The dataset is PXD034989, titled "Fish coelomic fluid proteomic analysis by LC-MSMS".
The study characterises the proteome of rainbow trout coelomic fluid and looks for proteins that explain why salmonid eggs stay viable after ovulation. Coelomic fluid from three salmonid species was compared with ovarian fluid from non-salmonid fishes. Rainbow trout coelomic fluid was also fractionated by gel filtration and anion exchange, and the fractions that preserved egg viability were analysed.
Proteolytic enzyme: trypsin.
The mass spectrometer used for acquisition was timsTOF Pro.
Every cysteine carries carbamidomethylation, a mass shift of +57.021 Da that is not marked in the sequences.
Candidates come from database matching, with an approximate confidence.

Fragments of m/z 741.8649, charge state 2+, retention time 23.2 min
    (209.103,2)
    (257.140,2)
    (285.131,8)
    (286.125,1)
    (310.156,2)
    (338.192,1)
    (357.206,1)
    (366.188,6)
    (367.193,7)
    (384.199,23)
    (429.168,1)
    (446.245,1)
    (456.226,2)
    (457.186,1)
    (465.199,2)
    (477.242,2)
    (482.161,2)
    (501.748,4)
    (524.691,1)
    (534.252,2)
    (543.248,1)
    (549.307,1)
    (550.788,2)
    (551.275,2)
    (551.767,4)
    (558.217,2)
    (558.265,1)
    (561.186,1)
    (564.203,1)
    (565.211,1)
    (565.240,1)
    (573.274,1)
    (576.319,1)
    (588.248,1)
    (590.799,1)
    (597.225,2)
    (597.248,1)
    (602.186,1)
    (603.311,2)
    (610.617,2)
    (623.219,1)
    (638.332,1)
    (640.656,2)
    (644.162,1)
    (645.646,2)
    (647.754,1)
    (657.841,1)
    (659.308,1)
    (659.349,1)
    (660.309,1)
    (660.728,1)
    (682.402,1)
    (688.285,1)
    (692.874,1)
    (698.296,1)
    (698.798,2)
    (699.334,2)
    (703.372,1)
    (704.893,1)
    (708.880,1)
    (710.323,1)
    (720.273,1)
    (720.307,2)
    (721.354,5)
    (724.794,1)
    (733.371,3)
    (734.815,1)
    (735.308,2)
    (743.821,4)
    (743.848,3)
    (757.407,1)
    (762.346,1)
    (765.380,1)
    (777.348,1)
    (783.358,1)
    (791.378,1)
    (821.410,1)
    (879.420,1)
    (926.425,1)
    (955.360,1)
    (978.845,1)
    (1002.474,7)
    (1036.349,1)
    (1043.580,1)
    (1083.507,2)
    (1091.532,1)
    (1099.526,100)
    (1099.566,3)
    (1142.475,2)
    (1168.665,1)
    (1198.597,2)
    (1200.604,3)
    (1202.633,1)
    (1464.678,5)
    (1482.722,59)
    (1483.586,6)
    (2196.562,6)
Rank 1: HFVPPNSVAAQCR, probable
Mods: only the fixed ones
Formula: C64H99N21O18S
Precursor mass error: -3.0 ppm
Share of listed intensity explained: 60%
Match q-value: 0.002
Order taken from the database: H1-F2, P5-N6, S7-A9, A10-R13
Assignments:
  257.140 a2
  285.131 b2
  366.188 b3-H2O
  384.199 b3
  501.748 y9++
  534.252 y4
  588.248 y5-NH3
  590.799 y11-H2O++
  762.346 b7-NH3
  791.378 y7
  1002.474 y9
  1099.526 y10
  1198.597 y11
  1482.722 precursor